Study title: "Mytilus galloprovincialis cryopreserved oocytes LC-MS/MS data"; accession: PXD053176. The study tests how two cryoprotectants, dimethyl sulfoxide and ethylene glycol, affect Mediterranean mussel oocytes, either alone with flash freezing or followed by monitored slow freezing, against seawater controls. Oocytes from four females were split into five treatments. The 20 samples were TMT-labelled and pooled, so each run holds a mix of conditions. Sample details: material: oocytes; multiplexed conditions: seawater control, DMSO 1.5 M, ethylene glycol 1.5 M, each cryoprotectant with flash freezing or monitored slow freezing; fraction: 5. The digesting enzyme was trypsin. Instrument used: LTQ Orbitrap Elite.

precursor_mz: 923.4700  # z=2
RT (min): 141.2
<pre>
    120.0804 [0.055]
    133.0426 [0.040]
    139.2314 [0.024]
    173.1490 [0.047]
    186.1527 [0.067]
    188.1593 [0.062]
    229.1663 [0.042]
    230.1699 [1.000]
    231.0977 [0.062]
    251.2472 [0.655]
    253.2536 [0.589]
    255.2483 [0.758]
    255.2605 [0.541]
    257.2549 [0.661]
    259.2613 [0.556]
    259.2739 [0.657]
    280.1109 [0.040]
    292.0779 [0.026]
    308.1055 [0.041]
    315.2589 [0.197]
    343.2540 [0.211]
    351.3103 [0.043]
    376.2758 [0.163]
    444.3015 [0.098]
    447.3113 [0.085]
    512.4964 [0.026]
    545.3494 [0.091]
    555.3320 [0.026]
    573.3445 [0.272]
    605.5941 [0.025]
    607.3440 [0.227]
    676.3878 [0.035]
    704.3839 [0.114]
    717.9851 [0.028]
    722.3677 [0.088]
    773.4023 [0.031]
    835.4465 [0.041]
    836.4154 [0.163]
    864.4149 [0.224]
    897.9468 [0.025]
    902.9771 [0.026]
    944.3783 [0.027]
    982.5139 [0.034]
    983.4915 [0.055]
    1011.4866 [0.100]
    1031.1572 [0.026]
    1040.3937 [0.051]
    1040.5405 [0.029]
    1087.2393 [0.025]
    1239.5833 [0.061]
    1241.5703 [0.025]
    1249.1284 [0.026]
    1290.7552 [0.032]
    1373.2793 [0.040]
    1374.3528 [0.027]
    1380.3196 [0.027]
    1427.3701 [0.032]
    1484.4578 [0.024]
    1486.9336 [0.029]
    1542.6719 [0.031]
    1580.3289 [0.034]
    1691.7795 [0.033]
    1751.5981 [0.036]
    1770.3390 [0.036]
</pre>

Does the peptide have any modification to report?
Modified: yes (a TMT 6/10/11-plex tag on the N-terminus, carbamidomethylation on C5, carbamidomethylation on C9 and a TMT 6/10/11-plex tag on K11).

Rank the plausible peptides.
  (+229.16)-LTEMC(+57.02)FIDC(+57.02)AK(+229.16) (prob. 0.99)

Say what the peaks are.
120.0804 is imm. F, 133.0426 is imm. C(cam), 230.1699 is whole tag, 315.2589 is a1, 343.2540 is b1, 376.2758 is y1, 444.3015 is b2, 447.3113 is y2, 545.3494 is a3, 555.3320 is b3-H2O, 573.3445 is b3, 607.3440 is y3, 676.3878 is a4, 704.3839 is b4, 722.3677 is y4, 835.4465 is y5, 836.4154 is a5, 864.4149 is b5, 982.5139 is y6, 983.4915 is a6, 1011.4866 is b6, 1239.5833 is b8

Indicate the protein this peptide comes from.
Mitochondrial import inner membrane translocase subunit (MGAL_10B087478, A0A8B6DNV2), residues 29 to 39.

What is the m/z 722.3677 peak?
mz=722.3677; ion=y4; description=the last 4 residues (DCAK), charge 1+

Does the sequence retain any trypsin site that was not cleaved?
None present.

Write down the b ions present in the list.
b1, b2, b3, b4, b5, b6 and b8.